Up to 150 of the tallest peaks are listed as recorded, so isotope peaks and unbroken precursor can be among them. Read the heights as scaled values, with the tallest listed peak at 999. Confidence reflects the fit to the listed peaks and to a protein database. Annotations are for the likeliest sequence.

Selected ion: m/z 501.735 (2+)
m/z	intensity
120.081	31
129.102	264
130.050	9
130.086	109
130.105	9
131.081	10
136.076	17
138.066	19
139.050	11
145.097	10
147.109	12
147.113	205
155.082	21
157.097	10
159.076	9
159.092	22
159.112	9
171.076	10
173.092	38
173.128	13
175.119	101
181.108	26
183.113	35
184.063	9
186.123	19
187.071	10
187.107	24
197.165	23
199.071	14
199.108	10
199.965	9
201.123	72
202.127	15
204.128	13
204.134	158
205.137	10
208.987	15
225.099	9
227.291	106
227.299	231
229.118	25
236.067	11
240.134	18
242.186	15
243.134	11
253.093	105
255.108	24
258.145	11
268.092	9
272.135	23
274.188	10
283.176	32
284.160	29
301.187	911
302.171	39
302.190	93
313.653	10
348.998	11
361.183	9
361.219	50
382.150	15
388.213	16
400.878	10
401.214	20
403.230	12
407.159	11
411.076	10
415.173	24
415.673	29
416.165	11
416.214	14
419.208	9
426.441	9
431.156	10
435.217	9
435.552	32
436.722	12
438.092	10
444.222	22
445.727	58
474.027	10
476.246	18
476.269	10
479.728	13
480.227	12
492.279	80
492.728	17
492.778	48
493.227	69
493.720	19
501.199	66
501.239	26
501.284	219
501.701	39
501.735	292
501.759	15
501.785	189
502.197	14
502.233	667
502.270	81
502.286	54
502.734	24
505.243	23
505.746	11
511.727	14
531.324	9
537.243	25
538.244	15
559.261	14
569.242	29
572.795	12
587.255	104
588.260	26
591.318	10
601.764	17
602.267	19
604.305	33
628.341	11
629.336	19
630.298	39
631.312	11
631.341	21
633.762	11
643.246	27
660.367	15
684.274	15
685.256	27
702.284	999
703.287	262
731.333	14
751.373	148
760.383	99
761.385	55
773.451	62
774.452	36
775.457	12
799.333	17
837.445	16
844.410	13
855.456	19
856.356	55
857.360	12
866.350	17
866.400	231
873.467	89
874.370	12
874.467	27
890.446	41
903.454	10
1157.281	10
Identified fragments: 129.10 (y1-H2O+), 130.09 (y1-NH3+), 130.11 (y1-H2O+ iso1), 147.11 (y1+), 155.08 (int PG), 159.09 (imm W), 186.12 (y2-H2O+), 187.11 (y2-NH3+), 204.13 (y2+), 205.14 (y2+ iso1), 255.11 (b2-NH3+), 272.14 (b2+), 283.18 (y3-H2O+), 284.16 (y3-NH3+), 301.19 (y3+), 302.19 (y3+ iso1), 416.21 (y4+), 431.16 (int WED), 435.22 (y7-H2O++), 444.22 (y7++), 492.73 (precursor-H2O++), 493.23 (precursor-NH3++), 501.74 (precursor++), 559.26 (a4+), 569.24 (b4-H2O+), 587.26 (b4+), 588.26 (b4+ iso1), 684.27 (b5-H2O+), 685.26 (b5-NH3+), 702.28 (b5+), 703.29 (b5+ iso1), 731.33 (y6+), 799.33 (b6+), 856.36 (b7+), 857.36 (b7+ iso1)
Top candidate: N(deam)RWEDPGK
Posterior probability: 99%
Calculated mass: 1001.4567 Da; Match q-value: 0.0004

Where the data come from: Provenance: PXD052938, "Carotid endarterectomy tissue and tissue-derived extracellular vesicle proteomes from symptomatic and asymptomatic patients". Origin (species): Homo sapiens. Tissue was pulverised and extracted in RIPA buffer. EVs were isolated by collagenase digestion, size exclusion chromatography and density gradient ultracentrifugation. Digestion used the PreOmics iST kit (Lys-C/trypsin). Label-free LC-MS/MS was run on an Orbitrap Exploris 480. The sample was digested using trypsin. Spectra from Orbitrap Exploris 480, fragmentation method HCD.